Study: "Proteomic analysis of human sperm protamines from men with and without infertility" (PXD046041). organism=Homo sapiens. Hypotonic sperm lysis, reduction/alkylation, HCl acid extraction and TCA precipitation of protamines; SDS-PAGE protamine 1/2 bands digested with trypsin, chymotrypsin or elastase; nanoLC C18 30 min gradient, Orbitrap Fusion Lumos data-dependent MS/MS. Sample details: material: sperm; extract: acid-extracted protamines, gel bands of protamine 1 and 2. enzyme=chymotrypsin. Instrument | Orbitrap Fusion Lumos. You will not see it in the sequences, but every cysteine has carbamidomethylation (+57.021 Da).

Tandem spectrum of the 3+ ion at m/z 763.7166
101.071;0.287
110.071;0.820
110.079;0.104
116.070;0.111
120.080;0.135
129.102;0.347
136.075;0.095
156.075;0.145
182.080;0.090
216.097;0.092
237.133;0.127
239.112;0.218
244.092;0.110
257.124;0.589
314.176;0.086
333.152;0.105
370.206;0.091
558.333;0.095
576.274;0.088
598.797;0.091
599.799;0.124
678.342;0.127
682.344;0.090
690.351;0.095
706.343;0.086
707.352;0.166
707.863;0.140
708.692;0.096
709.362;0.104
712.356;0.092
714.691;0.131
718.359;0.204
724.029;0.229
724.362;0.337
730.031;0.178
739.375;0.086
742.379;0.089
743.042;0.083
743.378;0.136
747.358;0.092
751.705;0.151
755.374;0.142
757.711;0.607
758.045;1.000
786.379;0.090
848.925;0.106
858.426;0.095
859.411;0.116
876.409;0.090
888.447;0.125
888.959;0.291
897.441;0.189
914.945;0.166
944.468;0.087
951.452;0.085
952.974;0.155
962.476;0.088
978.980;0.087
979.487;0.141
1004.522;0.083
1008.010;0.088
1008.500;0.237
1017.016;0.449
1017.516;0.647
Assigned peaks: 257.124 (y2+ +HT); 876.409 (y8+); 1004.522 (y9+ +K); 914.945 (y16++); 978.980 (y17++ +K); 714.691 (y19+++ +GQ); 333.152 (b3+ +FGQ); 576.274 (b5+ +KD); 599.799 (b10++); 707.352 (b12++ +SK); 952.974 (b17++); 1017.016 (b18++ +Q); 239.112 (y2-H2O+); 858.426 (y8-H2O+); 859.411 (y8-NH3+); 848.925 (y15-NH3++); 951.452 (b8-H2O+); 944.468 (b17-NH3++); 1008.010 (b18-H2O++); 1008.500 (b18-NH3++); 757.711 (parent-H2O+++); 758.045 (parent-NH3+++); 216.097 (int(DQ-CO)); 244.092 (int(DQ)); 101.071 (imm. Q); 110.071 (imm. H); 120.080 (imm. F); 979.487 (y17++ iso1); 1017.516 (b18++ iso1)
Hits: {"FGQKDQQHTKSKGSFSIQHT": "fairly high"}
Modifications: none; Molecular formula: C99H153N31O32; Intensity explained: 60%; Source protein: Semenogelin-2 (SEMG2, Q02383); Position in protein: 49-68; Species: Homo sapiens; Residues the ladder does not order: G2-Q3, Q6-K10, G13-I17, H19-T20